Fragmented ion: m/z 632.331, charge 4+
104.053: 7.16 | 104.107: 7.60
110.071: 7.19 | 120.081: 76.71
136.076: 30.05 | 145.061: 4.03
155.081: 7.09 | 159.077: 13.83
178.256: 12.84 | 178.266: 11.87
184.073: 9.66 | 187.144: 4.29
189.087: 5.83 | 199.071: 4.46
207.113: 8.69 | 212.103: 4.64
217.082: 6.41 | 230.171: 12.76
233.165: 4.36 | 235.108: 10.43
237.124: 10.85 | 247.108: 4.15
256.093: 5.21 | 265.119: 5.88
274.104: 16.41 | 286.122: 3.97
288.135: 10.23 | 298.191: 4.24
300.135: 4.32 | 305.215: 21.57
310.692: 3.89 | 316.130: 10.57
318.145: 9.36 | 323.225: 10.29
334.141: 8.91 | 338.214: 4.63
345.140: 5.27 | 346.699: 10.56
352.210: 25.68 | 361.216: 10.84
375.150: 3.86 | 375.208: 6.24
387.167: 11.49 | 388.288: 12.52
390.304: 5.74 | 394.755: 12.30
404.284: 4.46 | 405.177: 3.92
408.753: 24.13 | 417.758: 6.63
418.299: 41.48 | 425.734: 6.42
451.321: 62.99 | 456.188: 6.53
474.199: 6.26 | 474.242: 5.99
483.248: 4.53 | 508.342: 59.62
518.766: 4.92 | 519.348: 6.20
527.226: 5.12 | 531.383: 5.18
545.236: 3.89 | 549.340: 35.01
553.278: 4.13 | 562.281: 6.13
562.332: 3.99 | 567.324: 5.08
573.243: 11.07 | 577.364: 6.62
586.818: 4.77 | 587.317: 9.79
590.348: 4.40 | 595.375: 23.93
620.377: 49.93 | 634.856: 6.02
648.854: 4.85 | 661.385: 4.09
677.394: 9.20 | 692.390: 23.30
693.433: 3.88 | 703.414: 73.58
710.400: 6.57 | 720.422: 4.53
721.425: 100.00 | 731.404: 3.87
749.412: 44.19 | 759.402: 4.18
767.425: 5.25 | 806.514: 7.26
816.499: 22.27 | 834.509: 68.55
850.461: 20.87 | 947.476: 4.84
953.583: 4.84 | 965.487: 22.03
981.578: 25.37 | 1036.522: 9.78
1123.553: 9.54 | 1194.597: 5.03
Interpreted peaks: no ion series assigned
Ranking: not identified

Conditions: Sample: Mus musculus. Sample details: material: heart. Peptides were produced with trypsin as the protease. Mass spectrometer Orbitrap Fusion Lumos, fragmentation HCD.